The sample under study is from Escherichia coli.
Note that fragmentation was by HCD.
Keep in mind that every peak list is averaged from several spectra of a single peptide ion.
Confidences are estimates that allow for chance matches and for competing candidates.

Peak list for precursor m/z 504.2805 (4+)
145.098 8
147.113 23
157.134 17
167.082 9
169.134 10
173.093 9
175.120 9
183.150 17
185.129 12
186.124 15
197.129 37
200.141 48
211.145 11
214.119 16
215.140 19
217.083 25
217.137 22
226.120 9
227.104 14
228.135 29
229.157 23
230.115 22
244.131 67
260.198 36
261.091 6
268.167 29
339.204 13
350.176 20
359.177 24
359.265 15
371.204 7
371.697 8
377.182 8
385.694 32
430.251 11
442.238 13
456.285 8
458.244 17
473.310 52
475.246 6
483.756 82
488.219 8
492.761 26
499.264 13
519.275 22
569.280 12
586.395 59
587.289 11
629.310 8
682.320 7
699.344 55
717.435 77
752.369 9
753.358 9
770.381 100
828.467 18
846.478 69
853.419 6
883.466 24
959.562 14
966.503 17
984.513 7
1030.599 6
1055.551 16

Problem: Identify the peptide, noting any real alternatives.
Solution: AGNKGAEAALTALEMINVLK 99%

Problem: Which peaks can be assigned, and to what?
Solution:
ion	m/z
int. TA-CO	145.098
y1+	147.113
int. AL-CO	157.134
int. TA	173.093
int. AL	185.129
int. KG	186.124
int. LT-H2O	197.129
int. IN-CO	200.141
int. NV	214.119
int. LT	215.140
int. IN	228.135
y2+	260.198
int. EM	261.091
b8++	350.176
int. MIN	359.177
y3+	359.265
b4+	371.204
b9-NH3++	377.182
b9++	385.694
b10++	442.238
y4-NH3+	456.285
int. MINV	458.244
y4+	473.310
b11-H2O++	483.756
int. EMIN	488.219
b11++	492.761
b6+	499.264
b12-H2O++	519.275
y5+	586.395
b8-NH3+	682.320
b8+	699.344
y6+	717.435
b9-H2O+	752.369
b9-NH3+	753.358
b9+	770.381
y7-H2O+	828.467
y7+	846.478
b10+	883.466
y8+	959.562
b11-H2O+	966.503
b11+	984.513
y9+	1030.599
b12+	1055.551

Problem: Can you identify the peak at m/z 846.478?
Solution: At m/z 846.478 the ion is y7+, which denotes the last 7 residues (EMINVLK), charge 1+.